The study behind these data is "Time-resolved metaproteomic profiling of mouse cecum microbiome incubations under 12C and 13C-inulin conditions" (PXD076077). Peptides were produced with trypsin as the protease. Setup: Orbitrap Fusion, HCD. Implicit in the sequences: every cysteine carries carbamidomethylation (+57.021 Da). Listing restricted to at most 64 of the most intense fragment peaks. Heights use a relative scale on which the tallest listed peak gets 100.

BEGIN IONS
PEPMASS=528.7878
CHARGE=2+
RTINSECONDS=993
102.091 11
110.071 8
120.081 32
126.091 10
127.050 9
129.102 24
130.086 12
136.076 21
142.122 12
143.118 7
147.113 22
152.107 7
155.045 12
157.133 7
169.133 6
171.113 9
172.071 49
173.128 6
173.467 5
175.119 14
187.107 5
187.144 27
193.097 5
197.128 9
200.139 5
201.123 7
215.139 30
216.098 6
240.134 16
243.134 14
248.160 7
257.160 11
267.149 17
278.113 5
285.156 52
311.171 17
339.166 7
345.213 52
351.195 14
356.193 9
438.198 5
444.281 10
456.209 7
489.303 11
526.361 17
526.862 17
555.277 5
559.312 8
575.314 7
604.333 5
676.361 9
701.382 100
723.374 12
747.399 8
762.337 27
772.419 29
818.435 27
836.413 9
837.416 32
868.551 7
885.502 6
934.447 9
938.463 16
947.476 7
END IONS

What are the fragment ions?
147.11 y1 +K
489.30 y5
604.33 y6 +D
701.38 y7 +P
351.20 y7²⁺
772.42 y8 +A
885.50 y9 +L
172.07 b2 +GN
285.16 b3 +L
356.19 b4 +A
129.10 y1-H2O
130.09 y1-NH3
155.05 b2-NH3
339.17 b4-NH3
257.16 a3
456.21 internal-PDGSV
555.28 internal-PDGSVV

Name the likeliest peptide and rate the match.
GNLAPDGSVVK
ID confidence: secure, 99%

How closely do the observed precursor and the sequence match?
Theoretical m/z = 528.7878, thus error = -0.1 ppm.

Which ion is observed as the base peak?
The peak at m/z 701.382 is y7: the last 7 residues (PDGSVVK), charge 1+.